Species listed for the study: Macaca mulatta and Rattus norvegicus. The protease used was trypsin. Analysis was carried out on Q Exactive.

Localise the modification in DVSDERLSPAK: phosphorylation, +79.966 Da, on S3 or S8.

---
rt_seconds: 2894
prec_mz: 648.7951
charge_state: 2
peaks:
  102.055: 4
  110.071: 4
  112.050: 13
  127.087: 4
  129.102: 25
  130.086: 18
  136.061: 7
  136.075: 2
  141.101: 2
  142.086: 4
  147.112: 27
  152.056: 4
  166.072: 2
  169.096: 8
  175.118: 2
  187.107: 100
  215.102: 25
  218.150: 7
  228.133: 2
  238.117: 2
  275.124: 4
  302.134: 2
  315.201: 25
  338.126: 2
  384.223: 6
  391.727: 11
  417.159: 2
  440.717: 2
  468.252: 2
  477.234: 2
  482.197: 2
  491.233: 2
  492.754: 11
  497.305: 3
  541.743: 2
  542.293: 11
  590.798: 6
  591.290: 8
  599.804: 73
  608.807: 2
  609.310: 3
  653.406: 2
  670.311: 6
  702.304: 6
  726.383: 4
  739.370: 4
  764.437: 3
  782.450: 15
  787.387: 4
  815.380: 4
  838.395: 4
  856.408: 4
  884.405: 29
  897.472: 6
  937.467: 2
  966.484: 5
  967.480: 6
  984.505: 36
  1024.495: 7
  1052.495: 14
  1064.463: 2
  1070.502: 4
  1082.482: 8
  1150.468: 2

Fits S8, not S3: b3 at 302.134, b6 at 702.304 and b7 at 815.380. The residue carrying it is S8: DVSDERLS[Phospho]PAK.

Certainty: 0.99
Peak annotations: 102.055: imm E, 129.102: y1-H2O, 130.086: y1-NH3, 141.101: int(PA-CO), 147.112: y1, 169.096: int(PA), 187.107: a2, 215.102: b2, 218.150: y2, 302.134: b3, 315.201: y3, 384.223: y4-H3PO4, 391.727: y7-H3PO4²⁺, 417.159: b4, 440.717: y7²⁺, 482.197: y4, 491.233: b9-H3PO4²⁺, 492.754: y9-H3PO4²⁺, 497.305: y5-H3PO4, 541.743: y9²⁺, 542.293: y10-H3PO4²⁺, 599.804: precursor-H3PO4²⁺, 653.406: y6-H3PO4, 702.304: b6, 782.450: y7-H3PO4, 787.387: a7, 815.380: b7, 884.405: b8-H3PO4, 897.472: y8-H3PO4, 984.505: y9-H3PO4, 1052.495: b10-H3PO4, 1064.463: y9-H2O, 1082.482: y9, 1150.468: b10